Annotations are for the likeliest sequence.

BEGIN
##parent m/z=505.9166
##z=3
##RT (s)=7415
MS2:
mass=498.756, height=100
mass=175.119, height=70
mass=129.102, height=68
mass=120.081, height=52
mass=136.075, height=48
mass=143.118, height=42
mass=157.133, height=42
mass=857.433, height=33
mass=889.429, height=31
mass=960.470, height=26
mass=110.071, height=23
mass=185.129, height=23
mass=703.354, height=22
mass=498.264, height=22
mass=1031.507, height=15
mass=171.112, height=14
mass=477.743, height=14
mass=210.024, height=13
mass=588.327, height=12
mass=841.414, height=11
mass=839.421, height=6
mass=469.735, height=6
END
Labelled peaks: y1 = 175.119, imm. Y = 136.075, a2 = 157.133, y6 = 889.429, y7 = 960.470, imm. H = 110.071, b2 = 185.129, y5 = 703.354, y8 = 1031.507, y4 = 588.327
Sequence: IAGDGAAAWDIHYR
Chance of being right: 0.99
Mods: none; Monoisotopic mass: 1514.7266 Da; Intensity explained: 45%; Bond coverage: 7 of 13; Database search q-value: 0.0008; Source protein: Aminotransferase (aruH, Q88GK0); Residues whose order the peaks leave open: I1-A2, G3-A6, I11-Y13

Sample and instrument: Organism(s): Pseudomonas putida KT2440. Conditions of this sample: strain: PaW85 (KT2440 isogenic); material: whole cells; genotype: truA deletion; medium: M9 glucose + casamino acids; time: mid-log phase. Digestion of the proteins employed trypsin. Mass spectrometer: LTQ Orbitrap XL.